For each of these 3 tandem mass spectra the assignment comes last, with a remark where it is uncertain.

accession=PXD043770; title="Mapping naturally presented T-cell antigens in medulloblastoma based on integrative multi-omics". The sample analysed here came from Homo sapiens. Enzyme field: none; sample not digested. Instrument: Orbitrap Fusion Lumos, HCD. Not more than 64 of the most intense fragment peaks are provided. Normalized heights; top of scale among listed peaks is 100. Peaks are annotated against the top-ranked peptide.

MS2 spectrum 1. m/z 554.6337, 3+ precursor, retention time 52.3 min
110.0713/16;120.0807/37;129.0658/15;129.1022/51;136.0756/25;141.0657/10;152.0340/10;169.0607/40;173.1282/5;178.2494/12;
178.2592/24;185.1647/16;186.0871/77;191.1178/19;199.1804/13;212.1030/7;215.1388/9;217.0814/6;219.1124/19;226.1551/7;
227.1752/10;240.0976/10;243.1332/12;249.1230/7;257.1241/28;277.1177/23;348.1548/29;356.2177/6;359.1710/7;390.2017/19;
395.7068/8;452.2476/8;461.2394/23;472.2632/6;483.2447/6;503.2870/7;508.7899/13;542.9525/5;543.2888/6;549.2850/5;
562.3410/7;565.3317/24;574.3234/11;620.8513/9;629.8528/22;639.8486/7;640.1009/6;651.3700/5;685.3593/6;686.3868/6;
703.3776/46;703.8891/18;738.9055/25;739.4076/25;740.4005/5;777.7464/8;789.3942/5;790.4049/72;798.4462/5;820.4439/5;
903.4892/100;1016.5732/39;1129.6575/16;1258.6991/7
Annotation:
ion	m/z
imm F	120.0807
b2-NH3+	169.0607
b2+	186.0871
internal-AF-CO	191.1178
internal-LI-CO	199.1804
internal-EL-CO	215.1388
y2-H2O+	217.0814
internal-AF	219.1124
internal-LI	227.1752
b3-NH3+	240.0976
internal-EL	243.1332
internal-FE-CO	249.1230
b3+	257.1241
internal-FE	277.1177
internal-AFE	348.1548
internal-ELI	356.2177
internal-FEL	390.2017
y7++	395.7068
y8++	452.2476
internal-AFEL	461.2394
internal-FELI	503.2870
y9++	508.7899
y10++	565.3317
y11-H2O++	620.8513
y11++	629.8528
y6-H2O+	685.3593
y6+	703.3776
y13++	738.9055
y13++ 13C	739.4076
y7+	790.4049
y8+	903.4892
y9+	1016.5732
y10+	1129.6575
y11+	1258.6991
ID: GQAFELILSPRSKES
Chance of being right: 99%
Alternative assignments: n/a

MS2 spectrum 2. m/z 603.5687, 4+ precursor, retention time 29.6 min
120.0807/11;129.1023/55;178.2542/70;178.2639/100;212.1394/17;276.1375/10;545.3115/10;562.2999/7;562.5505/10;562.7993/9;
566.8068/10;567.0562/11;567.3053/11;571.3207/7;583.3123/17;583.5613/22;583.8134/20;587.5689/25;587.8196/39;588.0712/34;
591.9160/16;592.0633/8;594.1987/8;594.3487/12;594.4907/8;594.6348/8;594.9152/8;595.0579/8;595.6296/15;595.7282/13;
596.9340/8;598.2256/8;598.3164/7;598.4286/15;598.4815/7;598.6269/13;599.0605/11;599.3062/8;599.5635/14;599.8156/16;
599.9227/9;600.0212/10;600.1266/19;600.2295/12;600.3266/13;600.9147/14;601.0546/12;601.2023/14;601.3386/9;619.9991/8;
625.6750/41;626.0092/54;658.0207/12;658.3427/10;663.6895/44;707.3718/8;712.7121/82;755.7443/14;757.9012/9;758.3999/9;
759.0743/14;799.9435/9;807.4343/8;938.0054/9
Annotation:
ion	m/z
imm F	120.0807
b2-CH4SO+	212.1394
b2+	276.1375
y18++++	566.8068
y18++++ 13C	567.0562
y18++++ 13C2	567.3053
precursor-CH4SO++++	587.5689
precursor-CH4SO++++ 13C	587.8196
precursor-CH4SO++++ 13C2	588.0712
precursor-H2O++++	599.0605
precursor-NH3++++	599.3062
y15+++	625.6750
y15+++ 13C	626.0092
y16+++	663.6895
y11-NH3++	707.3718
y17+++	712.7121
y12-NH3++	757.9012
y12-NH3++ 13C	758.3999
y13-NH3++	807.4343
y15++	938.0054
ID: M(ox)KFNPFVTSDRSKNRKRHF
Chance of being right: 60%
Alternative assignments: n/a

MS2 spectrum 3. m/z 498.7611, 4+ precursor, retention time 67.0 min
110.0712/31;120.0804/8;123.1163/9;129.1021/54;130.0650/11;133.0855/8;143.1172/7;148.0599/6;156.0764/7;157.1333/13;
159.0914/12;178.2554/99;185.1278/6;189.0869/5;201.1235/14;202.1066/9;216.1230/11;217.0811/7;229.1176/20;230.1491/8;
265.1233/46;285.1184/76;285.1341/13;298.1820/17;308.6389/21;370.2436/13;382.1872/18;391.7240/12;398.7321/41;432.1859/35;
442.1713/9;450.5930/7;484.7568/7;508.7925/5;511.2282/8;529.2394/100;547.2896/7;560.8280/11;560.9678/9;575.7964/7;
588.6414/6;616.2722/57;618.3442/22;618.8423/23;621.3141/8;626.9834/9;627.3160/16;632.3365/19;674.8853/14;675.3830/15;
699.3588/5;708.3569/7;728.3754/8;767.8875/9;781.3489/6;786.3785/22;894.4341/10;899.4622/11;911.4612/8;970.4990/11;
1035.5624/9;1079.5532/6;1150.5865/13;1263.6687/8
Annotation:
ion	m/z
imm H	110.0712
imm F	120.0804
y1+	148.0599
internal-AL-CO	157.1333
imm W	159.0914
internal-AL	185.1278
internal-DT-CO	189.0869
a2+	201.1235
internal-DT	217.0811
b2+	229.1176
internal-TK	230.1491
y4++	265.1233
y2+	285.1184
internal-FH	285.1341
y5++	308.6389
internal-KALG	370.2436
internal-PFH	382.1872
y3+	432.1859
y4-H2O+	511.2282
y4+	529.2394
b9++	547.2896
y15+++	588.6414
y5+	616.2722
y16+++	626.9834
y16+++ 13C	627.3160
b11++	632.3365
b6+	708.3569
y13++	767.8875
y7+	786.3785
b7+	894.4341
y8+	899.4622
y9+	970.4990
b11+	1263.6687
ID: IDTKSYWKALGISPFHE
Chance of being right: 99%
Alternative assignments: n/a